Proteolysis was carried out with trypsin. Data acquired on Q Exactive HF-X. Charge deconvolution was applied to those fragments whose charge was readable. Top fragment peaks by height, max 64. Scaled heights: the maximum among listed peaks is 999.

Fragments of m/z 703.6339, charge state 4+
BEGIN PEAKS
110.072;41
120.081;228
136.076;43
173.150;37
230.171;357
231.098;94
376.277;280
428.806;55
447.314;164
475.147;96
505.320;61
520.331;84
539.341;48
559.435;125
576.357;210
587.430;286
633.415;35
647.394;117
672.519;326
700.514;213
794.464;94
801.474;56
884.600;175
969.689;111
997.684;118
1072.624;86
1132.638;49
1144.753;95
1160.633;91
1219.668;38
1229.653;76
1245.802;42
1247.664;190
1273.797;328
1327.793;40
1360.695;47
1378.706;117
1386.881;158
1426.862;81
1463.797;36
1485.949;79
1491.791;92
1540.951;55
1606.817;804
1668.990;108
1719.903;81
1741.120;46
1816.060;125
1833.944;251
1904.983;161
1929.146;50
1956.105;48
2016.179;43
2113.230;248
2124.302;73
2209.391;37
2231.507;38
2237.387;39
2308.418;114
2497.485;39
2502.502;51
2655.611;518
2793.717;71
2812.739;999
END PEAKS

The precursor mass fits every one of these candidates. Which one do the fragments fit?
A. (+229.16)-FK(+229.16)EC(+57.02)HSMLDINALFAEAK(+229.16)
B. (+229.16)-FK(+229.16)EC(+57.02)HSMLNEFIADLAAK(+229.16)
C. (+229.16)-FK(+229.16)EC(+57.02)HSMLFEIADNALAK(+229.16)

A.

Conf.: 99%
Assignments: imm H at 110.072, imm F at 120.081, intact tag at 230.171, y(1) at 376.277, y(2) at 447.314, y(3) at 576.357, y(4) at 647.394, y(5) at 794.464, a(5) at 1132.638, b(5) at 1160.633, a(6) at 1219.668, b(6)-H2O at 1229.653, b(6) at 1247.664, b(7)-H2O at 1360.695, b(7) at 1378.706, a(8) at 1463.797, b(8) at 1491.791, b(9) at 1606.817, b(10) at 1719.903, b(11) at 1833.944, b(12) at 1904.983